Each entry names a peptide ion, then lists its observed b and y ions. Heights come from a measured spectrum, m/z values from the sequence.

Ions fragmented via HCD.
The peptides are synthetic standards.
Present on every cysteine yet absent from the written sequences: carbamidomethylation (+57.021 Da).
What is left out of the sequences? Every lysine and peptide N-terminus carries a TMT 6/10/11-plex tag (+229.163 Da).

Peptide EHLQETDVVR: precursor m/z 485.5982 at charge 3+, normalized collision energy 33
- x 175.1190, i 0.150, label y_1
- x 248.6395, i 0.230, label b_2^2
- x 274.1874, i 0.070, label y_2
- x 295.1689, i 0.020, label y_5^2
- x 305.1815, i 0.100, label b_3^2
- x 359.2128, i 0.170, label b_1
- x 369.2108, i 0.320, label b_4^2
- x 373.2558, i 0.180, label y_3
- x 423.7194, i 0.010, label y_7^2
- x 433.7321, i 0.130, label b_5^2
- x 480.2614, i 0.130, label y_8^2
- x 484.2560, i 0.020, label b_6^2
- x 488.2827, i 0.150, label y_4
- x 496.2717, i 1.000, label b_2
- x 541.7694, i 0.160, label b_7^2
- x 589.3304, i 0.310, label y_5
- x 591.3036, i 0.020, label b_8^2
- x 609.3558, i 0.280, label b_3
- x 718.3730, i 0.420, label y_6
- x 737.4144, i 0.030, label b_4
- x 846.4316, i 0.220, label y_7
- x 959.5156, i 0.030, label y_8

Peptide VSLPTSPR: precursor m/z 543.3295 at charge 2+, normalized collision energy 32
- x 175.1190, i 0.270, label y_1
- x 272.1717, i 0.190, label y_2
- x 329.2386, i 0.450, label b_1
- x 359.2037, i 0.050, label y_3
- x 416.2707, i 0.350, label b_2
- x 460.2514, i 0.020, label y_4
- x 529.3547, i 1.000, label b_3
- x 557.3042, i 0.550, label y_5
- x 626.4075, i 0.040, label b_4
- x 670.3882, i 0.150, label y_6
- x 727.4551, i 0.330, label b_5
- x 757.4203, i 0.920, label y_7
- x 814.4872, i 0.620, label b_6
- x 911.5400, i 0.080, label b_7

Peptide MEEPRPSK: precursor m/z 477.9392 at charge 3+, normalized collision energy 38
- x 280.6839, i 0.060, label y_3^2
- x 358.7345, i 0.020, label y_4^2
- x 361.2107, i 0.080, label b_1
- x 376.2757, i 0.070, label y_1
- x 407.2608, i 1.000, label y_5^2
- x 436.7285, i 0.070, label b_5^2
- x 463.3078, i 0.070, label y_2
- x 471.7821, i 0.040, label y_6^2
- x 490.2533, i 0.280, label b_2
- x 536.3034, i 0.020, label y_7^2
- x 560.3605, i 0.420, label y_3
- x 619.2959, i 0.500, label b_3

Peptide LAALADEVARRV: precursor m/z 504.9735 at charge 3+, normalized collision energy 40
- x 251.1664, i 0.180, label y_4^2
- x 274.1874, i 0.090, label y_2
- x 300.7007, i 0.220, label y_5^2
- x 343.2543, i 0.210, label b_1
- x 365.2219, i 0.640, label y_6^2
- x 414.2914, i 0.320, label b_2
- x 485.3285, i 1.000, label b_3
- x 501.3256, i 0.030, label y_4
- x 514.7960, i 0.030, label y_9^2
- x 550.3146, i 0.030, label y_10^2
- x 585.8331, i 0.140, label y_11^2
- x 598.4125, i 0.540, label b_4
- x 600.3940, i 0.040, label y_5
- x 620.3666, i 0.060, label b_10^2
- x 669.4497, i 0.110, label b_5
- x 729.4366, i 0.040, label y_6
- x 784.4766, i 0.420, label b_6
- x 844.4636, i 0.030, label y_7
- x 913.5192, i 0.100, label b_7
- x 915.5007, i 0.040, label y_8
- x 1099.6218, i 0.020, label y_10

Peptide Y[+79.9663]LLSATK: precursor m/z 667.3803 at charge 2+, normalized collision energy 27
- x 376.2757, i 0.430, label y_1
- x 473.1999, i 0.590, label b_1
- x 477.3234, i 0.400, label y_2
- x 548.3605, i 0.390, label y_3
- x 586.2839, i 0.340, label b_2
- x 635.3926, i 1.000, label y_4
- x 699.3680, i 0.660, label b_3
- x 748.4766, i 0.290, label y_5
- x 786.4000, i 0.180, label b_4
- x 857.4371, i 0.220, label b_5
- x 861.5607, i 0.320, label y_6

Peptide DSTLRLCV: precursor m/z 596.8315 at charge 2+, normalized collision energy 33
- x 278.1169, i 0.060, label y_2
- x 345.1971, i 0.070, label b_1
- x 391.2010, i 0.010, label y_3
- x 401.7346, i 0.090, label b_5^2
- x 432.2292, i 0.010, label b_2
- x 458.2767, i 0.030, label b_6^2
- x 533.2769, i 0.040, label b_3
- x 538.2920, i 0.050, label b_7^2
- x 547.3021, i 1.000, label y_4
- x 646.3609, i 0.030, label b_4
- x 660.3862, i 0.010, label y_5
- x 761.4338, i 0.010, label y_6
- x 848.4658, i 0.070, label y_7

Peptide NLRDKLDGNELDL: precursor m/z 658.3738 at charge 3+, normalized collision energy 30
- x 132.1019, i 0.143, label y_1
- x 247.1288, i 0.381, label y_2
- x 307.2028, i 0.048, label b_3^2
- x 360.2129, i 0.048, label y_3
- x 364.7163, i 0.333, label b_4^2
- x 599.8873, i 0.048, label b_6^2
- x 657.4007, i 1.000, label b_7^2
- x 660.3199, i 0.095, label y_6
- x 742.9329, i 0.095, label b_9^2
- x 807.4542, i 0.381, label b_10^2
- x 863.9962, i 0.191, label b_11^2
- x 921.5097, i 0.143, label b_12^2

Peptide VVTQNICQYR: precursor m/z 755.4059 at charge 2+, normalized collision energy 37
- x 175.1190, i 0.660, label y_1
- x 329.2386, i 1.000, label b_1
- x 338.1823, i 0.160, label y_2
- x 428.3070, i 0.600, label b_2
- x 466.2408, i 0.150, label y_3
- x 529.3547, i 0.300, label b_3
- x 591.2902, i 0.240, label y_9^2
- x 626.2715, i 0.220, label y_4
- x 657.4133, i 0.390, label b_4
- x 739.3556, i 0.140, label y_5
- x 771.4562, i 0.800, label b_5
- x 853.3985, i 0.180, label y_6
- x 884.5403, i 0.280, label b_6
- x 981.4571, i 0.250, label y_7
- x 1044.5709, i 0.180, label b_7
- x 1082.5048, i 0.560, label y_8
- x 1172.6295, i 0.130, label b_8
- x 1181.5731, i 0.800, label y_9

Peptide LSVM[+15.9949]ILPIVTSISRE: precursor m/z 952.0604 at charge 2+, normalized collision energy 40
- x 148.0604, i 0.020, label y_1
- x 304.1616, i 0.070, label y_2
- x 343.2543, i 0.810, label b_1
- x 391.1936, i 0.100, label y_3
- x 430.2863, i 1.000, label b_2
- x 504.2776, i 0.070, label y_4
- x 529.3547, i 0.530, label b_3
- x 591.3097, i 0.160, label y_5
- x 676.3901, i 0.290, label b_4
- x 692.3574, i 0.100, label y_6
- x 789.4742, i 0.190, label b_5
- x 791.4258, i 0.080, label y_7
- x 902.5582, i 0.150, label b_6
- x 904.5098, i 0.040, label y_8
- x 1001.5626, i 0.600, label y_9
- x 1114.6466, i 0.250, label y_10
- x 1227.7307, i 0.160, label y_11

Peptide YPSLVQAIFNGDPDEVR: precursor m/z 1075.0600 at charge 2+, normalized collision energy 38
- x 175.1190, i 0.130, label y_1
- x 274.1874, i 0.180, label y_2
- x 393.2336, i 0.370, label b_1
- x 403.2299, i 0.240, label y_3
- x 490.2863, i 0.010, label b_2
- x 577.3184, i 0.070, label b_3
- x 615.3097, i 1.000, label y_5
- x 690.4024, i 0.110, label b_4
- x 787.3581, i 0.020, label y_7
- x 789.4708, i 0.100, label b_5
- x 901.4010, i 0.020, label y_8
- x 917.5294, i 0.090, label b_6
- x 988.5665, i 0.080, label b_7
- x 1048.4694, i 0.040, label y_9
- x 1101.6505, i 0.040, label b_8
- x 1161.5535, i 0.020, label y_10
- x 1232.5906, i 0.020, label y_11
- x 1360.6492, i 0.020, label y_12
- x 1534.8103, i 0.020, label b_12
- x 1756.8865, i 0.030, label y_16

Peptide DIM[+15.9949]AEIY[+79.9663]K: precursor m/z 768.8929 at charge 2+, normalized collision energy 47
- x 345.1971, i 1.000, label b_1
- x 376.2757, i 0.230, label y_1
- x 458.2812, i 0.230, label b_2
- x 605.3166, i 0.020, label b_3
- x 619.3054, i 0.100, label y_2
- x 676.3537, i 0.010, label b_4
- x 732.3895, i 0.050, label y_3
- x 805.3963, i 0.010, label b_5
- x 932.4692, i 0.030, label y_5

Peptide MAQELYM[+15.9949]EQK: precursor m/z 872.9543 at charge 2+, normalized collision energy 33
- x 361.2107, i 0.550, label b_1
- x 376.2757, i 0.430, label y_1
- x 432.2478, i 0.440, label b_2
- x 504.3343, i 0.440, label y_2
- x 560.3064, i 0.430, label b_3
- x 633.3769, i 0.320, label y_3
- x 689.3490, i 1.000, label b_4
- x 780.4123, i 0.110, label y_4
- x 802.4330, i 0.900, label b_5
- x 943.4756, i 0.100, label y_5
- x 965.4964, i 0.480, label b_6
- x 1056.5597, i 0.080, label y_6
- x 1112.5317, i 0.030, label b_7
- x 1185.6023, i 0.030, label y_7
- x 1241.5743, i 0.040, label b_8
- x 1313.6609, i 0.030, label y_8
- x 1369.6329, i 0.040, label b_9
- x 1384.6980, i 0.070, label y_9

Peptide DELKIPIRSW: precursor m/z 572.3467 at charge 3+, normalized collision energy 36
- x 205.0972, i 0.120, label y_1
- x 292.1292, i 0.140, label y_2
- x 345.1971, i 0.220, label b_1
- x 448.2303, i 0.050, label y_3
- x 472.7945, i 0.760, label b_4^2
- x 474.2397, i 0.230, label b_2
- x 529.3365, i 1.000, label b_5^2
- x 561.3143, i 0.020, label y_4
- x 564.8582, i 0.090, label y_7^2
- x 577.8629, i 0.120, label b_6^2
- x 587.3238, i 0.090, label b_3
- x 621.4002, i 0.220, label y_8^2
- x 634.4049, i 0.370, label b_7^2
- x 658.3671, i 0.450, label y_5
- x 685.9215, i 0.490, label y_9^2
- x 771.4512, i 0.260, label y_6
- x 944.5817, i 0.020, label b_4
- x 1057.6658, i 0.020, label b_5
- x 1128.7091, i 0.020, label y_7